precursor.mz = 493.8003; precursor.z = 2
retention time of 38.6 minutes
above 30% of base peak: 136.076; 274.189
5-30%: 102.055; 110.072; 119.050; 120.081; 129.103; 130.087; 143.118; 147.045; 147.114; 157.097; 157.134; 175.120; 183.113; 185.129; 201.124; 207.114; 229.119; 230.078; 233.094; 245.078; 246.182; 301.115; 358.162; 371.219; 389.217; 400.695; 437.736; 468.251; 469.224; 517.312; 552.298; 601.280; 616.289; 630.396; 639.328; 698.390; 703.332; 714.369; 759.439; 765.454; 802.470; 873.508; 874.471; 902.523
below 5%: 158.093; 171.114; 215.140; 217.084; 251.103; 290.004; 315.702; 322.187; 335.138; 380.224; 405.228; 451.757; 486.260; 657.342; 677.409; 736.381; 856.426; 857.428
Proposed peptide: IAVNSLELK
How sure: fairly confident, 90%
Lower-ranked matches: none
Modified residues: none; Molecular formula: C44H79N11O14; Matched intensity: 15%
Peak annotations: [(102.06, "E immonium"), (129.10, "y1-H2O"), (130.09, "y1-NH3"), (147.11, "y1"), (157.13, "a2"), (185.13, "b2"), (380.22, "b4-H2O"), (468.25, "b5-NH3"), (802.47, "y7"), (873.51, "y8")]

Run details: This one is from Saccharomyces cerevisiae. Conditions of this sample: material: mitochondria; genotype: fmp40 deletion; method: Orbitrap Exploris 480, DDA positive mode. Protease used: trypsin. Tandem mass spectra were obtained by HCD.